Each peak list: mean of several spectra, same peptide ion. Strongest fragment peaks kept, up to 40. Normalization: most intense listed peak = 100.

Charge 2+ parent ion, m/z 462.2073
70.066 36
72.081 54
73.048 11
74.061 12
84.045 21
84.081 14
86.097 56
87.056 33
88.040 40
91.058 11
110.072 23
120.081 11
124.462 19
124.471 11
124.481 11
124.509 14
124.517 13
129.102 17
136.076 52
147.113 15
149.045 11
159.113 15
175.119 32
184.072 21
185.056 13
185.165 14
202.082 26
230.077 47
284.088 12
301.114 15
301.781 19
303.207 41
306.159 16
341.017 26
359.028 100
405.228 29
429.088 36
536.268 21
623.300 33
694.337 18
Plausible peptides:
- NDASMVMR (secure, 99%)
PTMs: none
Backbone bonds with an ion: 6 of 7
From protein: D-xylonate dehydratase YjhG (yjhG, P39358)
Location: 137-144
Residues the ladder does not order: N1-D2
Matched peaks:
70.066 36 unassigned
72.081 54 immonium V
73.048 11 unassigned
74.061 12 unassigned
84.045 21 unassigned
84.081 14 unassigned
86.097 56 unassigned
87.056 33 a1
88.040 40 immonium D
91.058 11 unassigned
110.072 23 unassigned
120.081 11 unassigned
124.462 19 unassigned
124.471 11 unassigned
124.481 11 unassigned
124.509 14 unassigned
124.517 13 unassigned
129.102 17 unassigned
136.076 52 unassigned
147.113 15 unassigned
149.045 11 unassigned
159.113 15 unassigned
175.119 32 y1
184.072 21 unassigned
185.056 13 unassigned
185.165 14 unassigned
202.082 26 a2
230.077 47 b2
284.088 12 b3-NH3
301.114 15 b3
301.781 19 unassigned
303.207 41 unassigned
306.159 16 y2
341.017 26 unassigned
359.028 100 unassigned
405.228 29 y3
429.088 36 unassigned
536.268 21 y4
623.300 33 y5
694.337 18 y6

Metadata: Sample from Escherichia coli. Acquired with HCD fragmentation.